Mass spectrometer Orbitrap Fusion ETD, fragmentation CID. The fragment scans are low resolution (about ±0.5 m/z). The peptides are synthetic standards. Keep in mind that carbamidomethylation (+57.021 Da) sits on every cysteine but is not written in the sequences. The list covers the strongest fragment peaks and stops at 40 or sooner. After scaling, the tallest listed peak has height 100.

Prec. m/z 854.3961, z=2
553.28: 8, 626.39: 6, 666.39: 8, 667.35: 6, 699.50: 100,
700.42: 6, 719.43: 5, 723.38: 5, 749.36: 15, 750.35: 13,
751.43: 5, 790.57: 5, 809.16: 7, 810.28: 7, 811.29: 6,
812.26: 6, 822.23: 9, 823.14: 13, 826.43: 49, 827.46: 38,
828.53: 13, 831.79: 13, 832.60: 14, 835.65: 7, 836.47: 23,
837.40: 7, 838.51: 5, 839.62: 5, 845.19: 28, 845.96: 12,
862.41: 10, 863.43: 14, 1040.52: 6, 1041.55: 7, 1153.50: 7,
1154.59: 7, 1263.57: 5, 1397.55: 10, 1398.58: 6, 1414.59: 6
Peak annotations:
mz,ion
1153.50,y(9)
699.50,y(11)++
1040.52,b(8)
1414.59,b(11)
1397.55,y(11) or b(11)-NH3
845.19,prec-H2O++
Potential peptides: {"YFPFDQQNCTLKF": 0.30}